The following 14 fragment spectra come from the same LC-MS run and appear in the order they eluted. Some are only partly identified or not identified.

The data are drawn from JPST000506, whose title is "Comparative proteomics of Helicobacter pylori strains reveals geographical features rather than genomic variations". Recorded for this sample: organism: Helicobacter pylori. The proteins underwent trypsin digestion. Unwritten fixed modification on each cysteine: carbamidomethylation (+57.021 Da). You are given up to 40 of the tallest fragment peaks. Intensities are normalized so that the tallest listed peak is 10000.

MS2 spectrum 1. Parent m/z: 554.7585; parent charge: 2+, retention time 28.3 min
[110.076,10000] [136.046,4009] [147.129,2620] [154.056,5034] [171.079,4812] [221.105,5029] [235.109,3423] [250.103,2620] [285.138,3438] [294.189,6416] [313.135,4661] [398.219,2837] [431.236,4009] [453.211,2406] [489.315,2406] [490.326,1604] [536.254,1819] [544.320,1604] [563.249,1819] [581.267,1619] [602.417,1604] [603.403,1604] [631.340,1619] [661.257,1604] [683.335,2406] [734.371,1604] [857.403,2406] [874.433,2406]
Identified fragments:
431.24: y3
544.32: y4
874.43: y7
857.40: y7-NH3
661.26: b6-NH3
Leading candidate: SM(+15.99)QDSLHFK, 90%
Modified residues: oxidation on M2
Formula: C47H73N13O16S
Theoretical neutral mass: 1107.5019 Da
Error: +0.5 ppm
Backbone bonds with an ion: 3 of 8

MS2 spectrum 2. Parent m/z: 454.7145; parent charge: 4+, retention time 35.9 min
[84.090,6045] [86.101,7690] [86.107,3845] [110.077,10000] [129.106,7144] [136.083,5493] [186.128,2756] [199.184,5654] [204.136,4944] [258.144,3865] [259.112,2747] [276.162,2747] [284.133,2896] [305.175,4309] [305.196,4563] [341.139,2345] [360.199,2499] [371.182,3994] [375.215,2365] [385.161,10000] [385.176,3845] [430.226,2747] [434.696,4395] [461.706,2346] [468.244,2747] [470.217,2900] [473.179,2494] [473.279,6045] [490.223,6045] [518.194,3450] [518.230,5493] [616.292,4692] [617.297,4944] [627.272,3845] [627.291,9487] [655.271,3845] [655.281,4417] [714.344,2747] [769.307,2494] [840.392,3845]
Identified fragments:
204.14: y2
468.24: y4
655.27: b6
769.31: b7
385.16: b7 2+
434.70: b8 2+
470.22: b9 2+
714.34: y6-CH4SO
284.13: b3-NH3
461.71: b9-NH3 2+
627.27: a6
Leading candidate: RGSGCHNVAVM(+15.99)YYTGK, 90%
Modified residues: oxidation on M11
Formula: C76H118N24O24S2
Theoretical neutral mass: 1814.8192 Da
Error: +5.3 ppm
Backbone bonds with an ion: 6 of 15

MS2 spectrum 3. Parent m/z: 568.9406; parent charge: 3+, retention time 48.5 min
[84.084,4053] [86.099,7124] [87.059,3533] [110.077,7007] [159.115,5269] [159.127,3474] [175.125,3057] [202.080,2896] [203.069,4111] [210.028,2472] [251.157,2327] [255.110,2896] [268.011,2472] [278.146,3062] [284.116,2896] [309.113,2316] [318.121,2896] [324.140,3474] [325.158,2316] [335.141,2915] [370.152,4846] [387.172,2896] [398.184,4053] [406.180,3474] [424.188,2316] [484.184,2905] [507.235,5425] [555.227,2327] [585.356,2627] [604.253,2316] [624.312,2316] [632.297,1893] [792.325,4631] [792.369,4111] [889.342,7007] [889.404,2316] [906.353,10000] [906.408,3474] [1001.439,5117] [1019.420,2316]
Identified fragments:
406.18: y3
507.24: y4
318.12: y2-NH3
604.25: y5-NH3
889.34: y8-NH3
1001.44: y9-H2O
159.12: a2
86.10: Imm-L/I
Leading candidate: SVANSNIINGNNTACR, 60%

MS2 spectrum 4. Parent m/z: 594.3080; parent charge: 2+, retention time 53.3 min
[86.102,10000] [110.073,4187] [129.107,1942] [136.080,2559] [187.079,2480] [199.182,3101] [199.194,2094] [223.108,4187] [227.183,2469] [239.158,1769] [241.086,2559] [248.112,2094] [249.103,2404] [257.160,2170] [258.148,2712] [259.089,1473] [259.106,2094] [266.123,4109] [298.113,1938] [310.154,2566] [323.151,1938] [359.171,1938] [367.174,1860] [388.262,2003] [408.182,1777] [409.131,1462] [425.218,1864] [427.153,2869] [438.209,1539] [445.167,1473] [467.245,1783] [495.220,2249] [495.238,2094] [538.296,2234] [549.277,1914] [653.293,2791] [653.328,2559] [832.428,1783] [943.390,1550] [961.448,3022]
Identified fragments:
388.26: y3
961.45: y8
257.16: y2-H2O
258.15: y2-NH3
199.18: a2
Leading candidate: ILEGEEEIQK, 60%

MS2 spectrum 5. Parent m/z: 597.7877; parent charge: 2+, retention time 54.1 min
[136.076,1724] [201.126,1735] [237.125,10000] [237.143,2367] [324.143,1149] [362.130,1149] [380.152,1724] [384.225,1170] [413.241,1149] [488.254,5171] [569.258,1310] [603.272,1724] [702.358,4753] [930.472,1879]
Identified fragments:
488.25: y4
702.36: y6
930.47: y8
380.15: b3
362.13: b3-H2O
237.13: a2
136.08: Imm-Y
Leading candidate: TYDIVDGQQR, 90%
Modified residues: none
Formula: C50H79N15O19
Theoretical neutral mass: 1193.5677 Da
Error: -5.7 ppm
Backbone bonds with an ion: 4 of 9

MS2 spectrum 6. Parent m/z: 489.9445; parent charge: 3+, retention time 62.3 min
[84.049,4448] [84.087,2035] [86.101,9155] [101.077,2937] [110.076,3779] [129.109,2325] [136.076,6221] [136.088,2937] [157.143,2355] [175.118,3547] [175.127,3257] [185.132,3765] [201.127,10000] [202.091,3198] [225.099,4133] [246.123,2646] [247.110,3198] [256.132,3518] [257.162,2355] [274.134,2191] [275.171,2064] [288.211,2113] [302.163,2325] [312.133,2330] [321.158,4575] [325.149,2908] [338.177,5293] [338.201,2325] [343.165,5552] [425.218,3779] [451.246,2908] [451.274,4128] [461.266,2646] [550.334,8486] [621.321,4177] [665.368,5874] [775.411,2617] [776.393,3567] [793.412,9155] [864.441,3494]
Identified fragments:
275.17: y2
461.27: y4
201.13: b2
338.18: b3
425.22: b4
257.16: y2-H2O
Leading candidate: ISHSPLVSSVSVQK, 90%
Modified residues: none
Formula: C64H110N18O21
Theoretical neutral mass: 1466.8093 Da
Error: +1.6 ppm
Backbone bonds with an ion: 5 of 13

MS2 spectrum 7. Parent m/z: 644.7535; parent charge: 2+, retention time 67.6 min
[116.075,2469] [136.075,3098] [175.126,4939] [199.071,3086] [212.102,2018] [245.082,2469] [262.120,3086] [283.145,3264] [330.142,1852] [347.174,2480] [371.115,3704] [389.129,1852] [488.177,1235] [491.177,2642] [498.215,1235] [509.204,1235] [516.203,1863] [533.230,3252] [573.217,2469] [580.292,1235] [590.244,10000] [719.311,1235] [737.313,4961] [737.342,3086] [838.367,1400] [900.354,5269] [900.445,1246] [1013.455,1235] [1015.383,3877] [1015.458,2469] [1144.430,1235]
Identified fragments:
347.17: y3
533.23: y5
590.24: y6
737.31: y7
389.13: b4
330.14: y3-NH3
516.20: y5-NH3
573.22: y6-NH3
719.31: y7-H2O
371.12: b4-H2O
136.08: Imm-Y
Leading candidate: GSEDYFGGEGDR, 90%
Modified residues: none
Formula: C53H73N15O23
Theoretical neutral mass: 1287.5004 Da
Error: -6.1 ppm
Backbone bonds with an ion: 5 of 11

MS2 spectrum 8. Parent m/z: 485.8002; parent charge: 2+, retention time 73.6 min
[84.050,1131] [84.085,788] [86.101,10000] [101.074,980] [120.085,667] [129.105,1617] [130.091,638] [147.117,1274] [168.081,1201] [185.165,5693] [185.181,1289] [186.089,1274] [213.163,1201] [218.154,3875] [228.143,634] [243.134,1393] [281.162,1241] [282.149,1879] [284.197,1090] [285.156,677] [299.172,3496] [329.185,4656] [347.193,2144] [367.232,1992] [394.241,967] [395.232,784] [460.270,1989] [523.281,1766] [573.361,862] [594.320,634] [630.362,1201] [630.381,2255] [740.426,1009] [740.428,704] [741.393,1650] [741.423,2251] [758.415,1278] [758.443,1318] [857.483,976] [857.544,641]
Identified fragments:
218.15: y2
347.19: y3
460.27: y4
573.36: y5
630.38: y6
758.44: y7
213.16: b2
329.19: y3-H2O
740.43: y7-H2O
741.42: y7-NH3
185.17: a2
284.20: internal GLI
285.16: internal VQG
299.17: internal QGL
Leading candidate: IVQGLIEAK, 99%
Modified residues: none
Formula: C44H79N11O13
Theoretical neutral mass: 969.5859 Da
Error: -0.0 ppm
Backbone bonds with an ion: 6 of 8

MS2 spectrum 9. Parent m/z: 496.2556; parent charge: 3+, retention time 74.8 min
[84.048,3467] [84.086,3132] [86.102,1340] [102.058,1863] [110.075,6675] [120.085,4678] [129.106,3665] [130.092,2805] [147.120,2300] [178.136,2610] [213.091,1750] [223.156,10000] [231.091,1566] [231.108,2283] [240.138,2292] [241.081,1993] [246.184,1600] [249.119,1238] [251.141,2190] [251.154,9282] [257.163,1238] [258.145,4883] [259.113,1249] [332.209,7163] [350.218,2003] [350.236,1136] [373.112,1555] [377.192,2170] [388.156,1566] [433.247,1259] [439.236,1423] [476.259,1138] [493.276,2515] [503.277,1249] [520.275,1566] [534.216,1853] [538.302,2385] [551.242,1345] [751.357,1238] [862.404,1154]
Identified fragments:
493.28: y4
751.36: y6
251.15: b2
350.22: b3
538.30: b5
258.15: y2-NH3
476.26: y4-NH3
332.21: b3-H2O
223.16: a2
Leading candidate: HLVTSPTEEFAQK, 90%
Modified residues: none
Formula: C66H103N17O22
Theoretical neutral mass: 1485.7464 Da
Error: -0.9 ppm
Backbone bonds with an ion: 5 of 12

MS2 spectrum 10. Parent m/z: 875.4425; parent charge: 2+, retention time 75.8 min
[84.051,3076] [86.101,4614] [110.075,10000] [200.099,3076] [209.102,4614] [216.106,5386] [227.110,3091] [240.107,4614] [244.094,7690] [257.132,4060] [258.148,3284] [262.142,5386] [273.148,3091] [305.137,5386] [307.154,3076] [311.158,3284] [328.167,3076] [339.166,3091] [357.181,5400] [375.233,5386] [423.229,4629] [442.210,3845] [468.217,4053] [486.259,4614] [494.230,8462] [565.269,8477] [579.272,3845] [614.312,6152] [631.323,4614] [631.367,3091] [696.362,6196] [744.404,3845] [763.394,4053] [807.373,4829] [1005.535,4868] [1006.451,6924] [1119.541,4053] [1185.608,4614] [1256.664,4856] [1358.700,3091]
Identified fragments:
262.14: y2
1185.61: y10
1256.66: y11
244.09: b2
357.18: b3
494.23: b4
565.27: b5
807.37: b7
468.22: b8 2+
1006.45: b9
1119.54: b10
486.26: y4-NH3
614.31: y5-NH3
339.17: b3-H2O
209.10: internal HA
Leading candidate: NEIHANQQAIQQLDK, 99%
Modified residues: none
Formula: C73H120N24O26
Theoretical neutral mass: 1748.8806 Da
Error: -5.8 ppm
Backbone bonds with an ion: 9 of 14

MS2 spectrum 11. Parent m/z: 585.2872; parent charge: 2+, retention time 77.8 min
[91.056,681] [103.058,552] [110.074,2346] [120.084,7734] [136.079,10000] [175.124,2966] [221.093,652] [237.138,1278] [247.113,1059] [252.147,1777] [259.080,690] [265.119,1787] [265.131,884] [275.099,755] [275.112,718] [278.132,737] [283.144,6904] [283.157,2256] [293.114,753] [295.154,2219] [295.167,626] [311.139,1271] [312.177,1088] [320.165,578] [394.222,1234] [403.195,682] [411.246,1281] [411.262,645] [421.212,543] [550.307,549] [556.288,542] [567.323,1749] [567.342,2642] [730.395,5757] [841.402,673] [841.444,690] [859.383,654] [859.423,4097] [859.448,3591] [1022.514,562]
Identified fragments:
312.18: y2
411.25: y3
567.34: y5
730.40: y6
859.45: y7
1022.51: y8
311.14: b2
295.15: y2-NH3
394.22: y3-NH3
550.31: y5-NH3
841.44: y7-H2O
421.21: y7-H2O 2+
283.14: a2
Leading candidate: FYEYGVVHR, 99%
Modified residues: none
Formula: C56H76N14O14
Theoretical neutral mass: 1168.5665 Da
Error: -5.7 ppm
Backbone bonds with an ion: 6 of 8

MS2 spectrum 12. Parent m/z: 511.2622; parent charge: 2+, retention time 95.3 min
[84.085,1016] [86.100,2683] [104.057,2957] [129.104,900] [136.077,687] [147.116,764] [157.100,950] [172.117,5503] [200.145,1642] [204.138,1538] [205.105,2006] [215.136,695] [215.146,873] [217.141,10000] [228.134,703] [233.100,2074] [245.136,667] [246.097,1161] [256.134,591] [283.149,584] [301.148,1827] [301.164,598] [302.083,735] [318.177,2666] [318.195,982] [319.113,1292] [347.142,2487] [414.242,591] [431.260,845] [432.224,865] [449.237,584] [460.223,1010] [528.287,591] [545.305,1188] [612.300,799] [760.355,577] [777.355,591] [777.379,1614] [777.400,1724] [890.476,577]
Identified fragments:
204.14: y2
318.18: y3
431.26: y4
545.31: y5
777.40: y7
890.48: y8
245.14: b2
129.10: y1-H2O
301.15: y3-NH3
414.24: y4-NH3
528.29: y5-NH3
760.36: y7-NH3
217.14: a2
347.14: internal TMN
460.22: internal ITMN
Leading candidate: MITMNINGK, 99%
Modified residues: none
Formula: C42H76N12O13S2
Theoretical neutral mass: 1020.5096 Da
Error: +0.2 ppm
Backbone bonds with an ion: 6 of 8

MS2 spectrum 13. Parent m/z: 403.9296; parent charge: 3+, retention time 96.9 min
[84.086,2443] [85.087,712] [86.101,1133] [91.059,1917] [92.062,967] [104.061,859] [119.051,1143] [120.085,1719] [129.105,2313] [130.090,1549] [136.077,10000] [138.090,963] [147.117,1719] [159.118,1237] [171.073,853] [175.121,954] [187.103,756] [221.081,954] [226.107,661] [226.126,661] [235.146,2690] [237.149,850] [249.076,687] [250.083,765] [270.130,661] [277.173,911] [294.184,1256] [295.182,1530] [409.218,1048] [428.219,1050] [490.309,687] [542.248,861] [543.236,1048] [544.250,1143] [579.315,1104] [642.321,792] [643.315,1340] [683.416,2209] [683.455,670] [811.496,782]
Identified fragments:
175.12: y1
683.42: y6
Leading candidate: SVIVKPQIGLR, 60%

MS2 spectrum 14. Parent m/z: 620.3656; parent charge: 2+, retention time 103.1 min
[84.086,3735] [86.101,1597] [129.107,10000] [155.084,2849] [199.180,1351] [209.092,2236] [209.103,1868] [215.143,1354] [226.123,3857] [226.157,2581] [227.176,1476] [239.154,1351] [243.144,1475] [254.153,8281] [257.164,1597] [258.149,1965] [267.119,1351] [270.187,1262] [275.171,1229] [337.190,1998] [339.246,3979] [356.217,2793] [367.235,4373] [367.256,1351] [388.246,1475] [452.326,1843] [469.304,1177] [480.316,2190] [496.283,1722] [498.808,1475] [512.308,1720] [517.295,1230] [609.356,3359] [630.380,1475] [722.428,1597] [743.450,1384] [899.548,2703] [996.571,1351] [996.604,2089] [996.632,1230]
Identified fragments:
275.17: y2
517.30: y4
630.38: y5
899.55: y8
996.60: y9
498.81: y9 2+
258.15: y2-NH3
Leading candidate: DKPGVILEIQK, 99%
Modified residues: none
Formula: C56H98N14O17
Theoretical neutral mass: 1238.7234 Da
Error: -5.5 ppm
Backbone bonds with an ion: 5 of 10